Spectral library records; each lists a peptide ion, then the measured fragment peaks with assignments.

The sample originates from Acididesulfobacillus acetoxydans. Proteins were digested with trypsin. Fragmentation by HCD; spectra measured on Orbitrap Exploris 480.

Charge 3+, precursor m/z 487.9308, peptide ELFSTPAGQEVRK
101.071 : 14 = Imm-Q
102.055 : 19 = a1+
110.072 : 22
120.081 : 68 = Imm-F
127.087 : 7
129.103 : 60 = y1-H2O+
130.050 : 47
136.077 : 7
141.066 : 5
141.103 : 5
143.118 : 6
147.077 : 96
147.113 : 6 = y1+
155.083 : 7
157.134 : 26
159.078 : 5
161.094 : 5
169.098 : 5
175.120 : 30
185.130 : 24
186.126 : 6
187.145 : 76
197.129 : 20
214.121 : 9
215.140 : 56 = a2+
225.125 : 7 = b2-H2O+
226.120 : 10 = int(PAG)
240.137 : 6
243.136 : 8 = b2+
246.146 : 27
301.152 : 5
312.181 : 11
314.173 : 12
318.149 : 7
338.199 : 6
361.224 : 10
394.220 : 8 = y7++
400.224 : 5
402.287 : 6 = y3+
412.222 : 7
434.243 : 5 = y8-NH3++
442.753 : 100 = y8++
471.264 : 10
478.754 : 8
479.004 : 6
481.236 : 8
482.768 : 5
483.013 : 31
483.257 : 36
483.507 : 14
484.271 : 12 = y9-H2O++
490.241 : 15
493.280 : 18 = y9++
498.239 : 5
499.245 : 10
507.279 : 13
509.264 : 11
516.243 : 6
517.261 : 6
517.775 : 66
524.275 : 5
532.284 : 12
536.789 : 12 = y10++
544.291 : 8
547.283 : 20
548.265 : 14
550.291 : 7
574.317 : 14
575.311 : 11
580.309 : 6
589.809 : 10
597.309 : 6
598.317 : 8
603.323 : 18
606.992 : 6
610.332 : 9 = y11++
615.317 : 8
629.838 : 6
630.330 : 13
634.849 : 12
635.329 : 10
638.840 : 38
648.332 : 16
674.359 : 31
674.860 : 32
691.369 : 9
691.881 : 6
712.363 : 9
716.406 : 22 = y6+
730.380 : 15
750.394 : 11
776.423 : 6
777.438 : 6
787.439 : 17 = y7+
790.433 : 6
821.431 : 9
829.440 : 6
861.432 : 5
884.494 : 30 = y8+
940.491 : 5
ID confidence: confident, 99%

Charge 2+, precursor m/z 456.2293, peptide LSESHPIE
102.056 : 11 = Imm-E
110.072 : 31 = Imm-H
120.081 : 3
125.108 : 6
129.067 : 3
129.103 : 23
130.051 : 5 = y1-H2O+
136.077 : 5
147.113 : 4
148.062 : 11 = y1+
155.118 : 5
159.077 : 3
169.099 : 3
171.150 : 12
173.129 : 25 = a2+
175.120 : 15
183.150 : 17
184.110 : 10
185.093 : 5
185.166 : 4
199.145 : 14
201.125 : 21 = b2+
211.145 : 16
212.105 : 4
213.132 : 3
225.100 : 7
230.116 : 9
236.124 : 3
244.131 : 4
261.148 : 3 = y2+
267.108 : 3
293.710 : 6
312.163 : 3 = b3-H2O+
336.133 : 11 = int(ESH-H2O)
342.233 : 87
354.142 : 20 = int(ESH)
358.200 : 37 = y3+
383.753 : 23
392.759 : 12
412.262 : 11
413.179 : 17
421.272 : 5
423.164 : 11
441.175 : 43 = int(SESH)
447.781 : 24
473.322 : 37
477.247 : 7 = y4-H2O+
495.257 : 9 = y4+
526.270 : 4
536.278 : 3
554.270 : 4 = b5+
564.287 : 7 = y5-H2O+
580.319 : 3
582.294 : 16 = y5+
586.406 : 22
590.108 : 3
597.327 : 5
598.324 : 11
623.315 : 8 = a6+
651.313 : 13 = b6+
683.323 : 5
683.461 : 70
683.572 : 2
693.327 : 6 = y6-H2O+
694.317 : 4
711.331 : 30 = y6+
712.400 : 6
736.402 : 3
780.359 : 9 = y7-H2O+
781.350 : 4
798.367 : 100 = y7+
798.559 : 4
808.347 : 5
841.529 : 4
ID confidence: confident, 99%